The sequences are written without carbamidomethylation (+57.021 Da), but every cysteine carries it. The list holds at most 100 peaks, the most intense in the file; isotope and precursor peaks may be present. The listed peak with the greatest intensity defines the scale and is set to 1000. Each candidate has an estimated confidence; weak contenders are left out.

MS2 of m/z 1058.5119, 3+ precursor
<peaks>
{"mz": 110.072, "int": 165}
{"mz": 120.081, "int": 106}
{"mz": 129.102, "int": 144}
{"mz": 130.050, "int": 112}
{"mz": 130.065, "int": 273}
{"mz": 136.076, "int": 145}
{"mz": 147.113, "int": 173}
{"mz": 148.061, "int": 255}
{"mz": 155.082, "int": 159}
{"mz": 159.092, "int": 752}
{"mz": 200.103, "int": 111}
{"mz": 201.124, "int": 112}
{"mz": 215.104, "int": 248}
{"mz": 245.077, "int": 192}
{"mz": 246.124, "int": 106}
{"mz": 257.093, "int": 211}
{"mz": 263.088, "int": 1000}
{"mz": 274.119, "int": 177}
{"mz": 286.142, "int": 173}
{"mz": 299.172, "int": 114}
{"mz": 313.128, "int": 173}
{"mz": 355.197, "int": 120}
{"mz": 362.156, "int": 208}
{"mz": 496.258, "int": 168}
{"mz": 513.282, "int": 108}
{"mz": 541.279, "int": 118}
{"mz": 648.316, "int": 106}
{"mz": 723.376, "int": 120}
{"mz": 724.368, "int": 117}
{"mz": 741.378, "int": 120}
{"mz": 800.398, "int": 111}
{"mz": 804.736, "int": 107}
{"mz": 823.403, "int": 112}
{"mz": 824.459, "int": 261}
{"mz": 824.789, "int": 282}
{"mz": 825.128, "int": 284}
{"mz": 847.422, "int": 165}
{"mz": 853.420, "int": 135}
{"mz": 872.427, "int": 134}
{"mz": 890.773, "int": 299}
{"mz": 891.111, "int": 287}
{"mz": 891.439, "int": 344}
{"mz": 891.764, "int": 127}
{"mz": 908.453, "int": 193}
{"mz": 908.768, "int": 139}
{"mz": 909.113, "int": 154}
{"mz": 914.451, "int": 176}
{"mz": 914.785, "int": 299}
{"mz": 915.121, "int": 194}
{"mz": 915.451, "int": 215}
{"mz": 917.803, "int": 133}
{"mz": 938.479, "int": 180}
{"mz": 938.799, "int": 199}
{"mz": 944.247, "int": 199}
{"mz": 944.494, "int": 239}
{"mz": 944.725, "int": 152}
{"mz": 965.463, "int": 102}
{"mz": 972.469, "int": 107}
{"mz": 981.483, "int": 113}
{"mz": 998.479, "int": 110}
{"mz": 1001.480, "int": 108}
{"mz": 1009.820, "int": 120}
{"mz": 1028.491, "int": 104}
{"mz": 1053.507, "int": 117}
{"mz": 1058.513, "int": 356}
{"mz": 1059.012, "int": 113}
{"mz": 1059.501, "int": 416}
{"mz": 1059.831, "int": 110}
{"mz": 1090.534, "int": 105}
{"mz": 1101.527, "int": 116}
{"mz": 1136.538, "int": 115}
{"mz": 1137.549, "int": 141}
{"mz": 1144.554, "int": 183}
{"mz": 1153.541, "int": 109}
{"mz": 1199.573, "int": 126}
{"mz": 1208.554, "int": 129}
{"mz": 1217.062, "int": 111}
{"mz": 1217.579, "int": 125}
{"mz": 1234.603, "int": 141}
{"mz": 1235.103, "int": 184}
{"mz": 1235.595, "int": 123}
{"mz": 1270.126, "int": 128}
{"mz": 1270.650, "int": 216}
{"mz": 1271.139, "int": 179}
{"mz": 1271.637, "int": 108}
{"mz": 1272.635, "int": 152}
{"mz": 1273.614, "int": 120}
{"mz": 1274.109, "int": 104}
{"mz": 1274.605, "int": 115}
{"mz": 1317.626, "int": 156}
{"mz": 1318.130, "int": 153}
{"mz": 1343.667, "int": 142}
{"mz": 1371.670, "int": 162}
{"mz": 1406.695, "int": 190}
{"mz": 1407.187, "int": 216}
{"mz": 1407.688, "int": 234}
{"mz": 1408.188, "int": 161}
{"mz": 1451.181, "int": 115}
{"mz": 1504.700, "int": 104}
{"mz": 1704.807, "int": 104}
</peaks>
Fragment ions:
110.072 immonium H
130.050 y1-H2O
136.076 immonium Y
148.061 y1
159.092 immonium W
200.103 internal AGA
245.077 y2-H2O
246.124 a2
263.088 y2
274.119 b2
286.142 internal AVD
299.172 internal GAAV
313.128 b3-H2O
355.197 internal SGPL
362.156 y3
513.282 a5
541.279 b5
723.376 b7-H2O
908.453 y17-NH3++
972.469 y18-H2O++
981.483 y18++
998.479 b9
1058.513 precursor+++
1208.554 y22-NH3++
1217.062 y22++
1273.614 y23++
1274.109 y23++ iso1
1274.605 y23++ iso2
1406.695 b26++
1407.187 b26++ iso1
1407.688 b26++ iso2
1408.188 b26++ iso3
1704.807 y16
Top hit: WSGPLSLQEVDEQPQHPLHVTYAGAAVDE
Confidence in the match: 90%
Could also be: none close
PTMs: none
Formula: C141H209N37O47
Calculated monoisotopic mass: 3172.5102 Da
Bond coverage: 10 of 28
Source protein: Phosphatidylethanolamine-binding protein 1 (PEBP1, P30086)
Organism: Homo sapiens
Precursor neutral mass: 3172.514 Da

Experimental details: The origin of the sample is Homo sapiens. Experimental condition: method: Q Exactive, LC-MS/MS. Fragmented using HCD.